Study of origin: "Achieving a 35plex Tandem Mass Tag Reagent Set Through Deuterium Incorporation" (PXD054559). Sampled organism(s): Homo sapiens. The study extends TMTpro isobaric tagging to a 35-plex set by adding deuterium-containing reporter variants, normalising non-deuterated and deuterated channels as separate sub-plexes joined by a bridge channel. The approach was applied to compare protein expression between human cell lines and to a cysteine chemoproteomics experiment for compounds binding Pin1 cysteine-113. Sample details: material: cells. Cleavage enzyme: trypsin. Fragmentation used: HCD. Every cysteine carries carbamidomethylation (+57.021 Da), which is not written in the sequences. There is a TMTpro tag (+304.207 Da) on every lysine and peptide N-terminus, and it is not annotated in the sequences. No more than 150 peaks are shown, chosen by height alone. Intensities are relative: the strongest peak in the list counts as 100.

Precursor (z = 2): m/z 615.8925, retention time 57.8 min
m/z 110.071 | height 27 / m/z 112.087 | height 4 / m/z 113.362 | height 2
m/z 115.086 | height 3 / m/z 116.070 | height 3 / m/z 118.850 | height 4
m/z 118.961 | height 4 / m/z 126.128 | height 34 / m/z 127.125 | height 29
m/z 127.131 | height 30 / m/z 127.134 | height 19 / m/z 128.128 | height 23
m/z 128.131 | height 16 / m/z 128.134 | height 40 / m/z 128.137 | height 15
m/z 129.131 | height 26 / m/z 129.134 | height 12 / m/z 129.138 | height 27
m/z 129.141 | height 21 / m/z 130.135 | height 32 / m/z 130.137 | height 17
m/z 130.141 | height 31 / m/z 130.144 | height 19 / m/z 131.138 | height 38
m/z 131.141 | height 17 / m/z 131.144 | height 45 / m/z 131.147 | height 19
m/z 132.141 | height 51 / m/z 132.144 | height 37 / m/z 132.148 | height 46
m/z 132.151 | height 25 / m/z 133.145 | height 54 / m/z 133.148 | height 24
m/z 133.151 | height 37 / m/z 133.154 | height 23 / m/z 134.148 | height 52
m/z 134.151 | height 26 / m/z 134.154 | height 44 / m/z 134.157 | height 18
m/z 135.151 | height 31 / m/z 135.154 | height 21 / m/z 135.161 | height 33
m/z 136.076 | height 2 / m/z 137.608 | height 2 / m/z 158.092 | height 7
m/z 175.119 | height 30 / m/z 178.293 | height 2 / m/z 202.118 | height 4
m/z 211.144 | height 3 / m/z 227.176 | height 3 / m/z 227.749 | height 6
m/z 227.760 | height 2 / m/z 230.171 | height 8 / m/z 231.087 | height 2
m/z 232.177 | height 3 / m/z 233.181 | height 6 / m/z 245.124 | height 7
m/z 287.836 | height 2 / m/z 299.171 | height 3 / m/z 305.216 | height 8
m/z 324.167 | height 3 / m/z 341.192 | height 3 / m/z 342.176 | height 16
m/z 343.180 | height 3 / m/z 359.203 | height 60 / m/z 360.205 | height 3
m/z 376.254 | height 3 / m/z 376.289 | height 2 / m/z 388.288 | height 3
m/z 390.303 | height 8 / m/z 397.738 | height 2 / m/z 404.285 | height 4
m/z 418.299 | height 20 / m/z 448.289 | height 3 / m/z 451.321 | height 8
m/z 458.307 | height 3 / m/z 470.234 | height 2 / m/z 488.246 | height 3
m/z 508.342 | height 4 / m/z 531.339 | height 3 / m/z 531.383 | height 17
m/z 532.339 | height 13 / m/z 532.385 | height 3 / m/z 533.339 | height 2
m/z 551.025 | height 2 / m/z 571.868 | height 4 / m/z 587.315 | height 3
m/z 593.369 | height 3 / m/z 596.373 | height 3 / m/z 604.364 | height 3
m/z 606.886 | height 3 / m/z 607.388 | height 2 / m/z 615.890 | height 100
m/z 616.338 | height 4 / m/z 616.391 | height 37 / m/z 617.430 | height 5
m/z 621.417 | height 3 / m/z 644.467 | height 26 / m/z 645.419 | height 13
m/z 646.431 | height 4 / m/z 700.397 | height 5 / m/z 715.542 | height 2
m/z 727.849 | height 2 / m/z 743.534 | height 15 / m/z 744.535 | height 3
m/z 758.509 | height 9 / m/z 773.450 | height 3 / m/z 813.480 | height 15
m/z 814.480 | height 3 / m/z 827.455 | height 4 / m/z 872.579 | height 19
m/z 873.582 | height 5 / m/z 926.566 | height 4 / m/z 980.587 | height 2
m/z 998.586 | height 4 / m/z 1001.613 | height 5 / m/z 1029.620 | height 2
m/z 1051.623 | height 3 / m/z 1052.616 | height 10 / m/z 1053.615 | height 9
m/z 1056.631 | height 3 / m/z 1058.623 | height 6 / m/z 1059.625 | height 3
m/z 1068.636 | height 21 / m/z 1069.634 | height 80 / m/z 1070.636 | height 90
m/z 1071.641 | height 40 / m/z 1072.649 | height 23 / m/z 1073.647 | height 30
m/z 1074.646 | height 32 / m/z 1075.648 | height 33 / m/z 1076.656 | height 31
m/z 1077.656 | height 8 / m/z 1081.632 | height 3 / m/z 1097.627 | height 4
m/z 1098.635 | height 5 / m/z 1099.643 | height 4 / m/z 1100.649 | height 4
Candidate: LLLVEPSR, very strong
Molecular formula: C50[13C]7H100N12[15N]2O15; Calculated monoisotopic mass: 1229.7668 Da; Order not fixed by the main ion series: P6-S7
Fragment ions:
  112.087 imm(R-NH3)
  126.128 reporter ion
  127.125 reporter ion
  127.131 reporter ion
  127.134 reporter ion
  128.128 reporter ion
  128.131 reporter ion
  128.134 reporter ion
  128.137 reporter ion
  129.131 reporter ion
  129.134 reporter ion
  129.138 reporter ion
  129.141 reporter ion
  130.135 reporter ion
  130.137 reporter ion
  130.141 reporter ion
  130.144 reporter ion
  131.138 reporter ion
  131.141 reporter ion
  131.144 reporter ion
  131.147 reporter ion
  132.141 reporter ion
  132.144 reporter ion
  132.148 reporter ion
  132.151 reporter ion
  133.145 reporter ion
  133.148 reporter ion
  133.151 reporter ion
  133.154 reporter ion
  134.148 reporter ion
  134.151 reporter ion
  134.154 reporter ion
  134.157 reporter ion
  135.151 reporter ion
  135.154 reporter ion
  135.161 reporter ion
  158.092 y1-NH3
  175.119 y1
  245.124 y2-NH3
  305.216 whole tag
  341.192 y3-H2O
  342.176 y3-NH3
  343.180 y3-NH3+i
  359.203 y3
  360.205 y3+i
  390.303 a1
  418.299 b1
  470.234 y4-H2O
  488.246 y4
  531.383 b2
  532.385 b2+i
  587.315 y5
  606.886 precursor-H2O^2
  607.388 precursor-H2O^2+i
  615.890 precursor^2
  616.391 precursor^2+i
  644.467 b3
  700.397 y6
  715.542 a4
  743.534 b4
  744.535 b4+i
  813.480 y7
  814.480 y7+i
  872.579 b5
  873.582 b5+i